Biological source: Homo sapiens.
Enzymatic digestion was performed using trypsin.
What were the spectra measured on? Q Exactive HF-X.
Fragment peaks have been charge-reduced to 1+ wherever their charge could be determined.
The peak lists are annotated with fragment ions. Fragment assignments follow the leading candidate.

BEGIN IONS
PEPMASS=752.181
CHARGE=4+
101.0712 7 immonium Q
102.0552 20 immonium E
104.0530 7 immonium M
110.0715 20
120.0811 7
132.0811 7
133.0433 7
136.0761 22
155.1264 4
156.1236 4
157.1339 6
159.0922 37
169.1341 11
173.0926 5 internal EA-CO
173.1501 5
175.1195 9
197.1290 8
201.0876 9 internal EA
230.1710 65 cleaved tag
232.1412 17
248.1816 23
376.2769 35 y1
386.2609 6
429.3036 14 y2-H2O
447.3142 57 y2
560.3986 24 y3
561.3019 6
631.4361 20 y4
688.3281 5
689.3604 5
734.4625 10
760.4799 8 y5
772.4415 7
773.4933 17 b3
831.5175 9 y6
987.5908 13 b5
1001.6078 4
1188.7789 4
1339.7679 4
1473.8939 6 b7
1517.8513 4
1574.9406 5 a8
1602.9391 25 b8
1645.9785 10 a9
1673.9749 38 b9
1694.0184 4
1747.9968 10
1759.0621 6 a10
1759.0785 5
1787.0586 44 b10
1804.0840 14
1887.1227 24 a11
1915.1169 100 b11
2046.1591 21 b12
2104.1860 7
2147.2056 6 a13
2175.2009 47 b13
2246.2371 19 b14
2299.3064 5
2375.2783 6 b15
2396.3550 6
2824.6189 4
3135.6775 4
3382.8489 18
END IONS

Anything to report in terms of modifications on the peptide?
Yes, the peptide bears a TMT 6/10/11-plex tag on the N-terminus, a TMT 6/10/11-plex tag on K2, a TMT 6/10/11-plex tag on K6 and a TMT 6/10/11-plex tag on K19.

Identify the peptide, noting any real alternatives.
(+229.16)-AK(+229.16)DVDK(+229.16)EEALQMEAEALAK(+229.16), probability 0.99

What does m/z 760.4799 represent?
m/z 760.4799 represents y5, namely the last 5 residues (EALAK), charge 1+.

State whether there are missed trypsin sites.
It contains 2, located after K2 and K6.

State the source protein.
Phosphatidylinositol 4-phosphate 3-kinase C2 domain-containing subunit alpha (PIK3C2A, O00443), residues 23 to 41.

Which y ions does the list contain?
y1, y2, y3, y4, y5 and y6.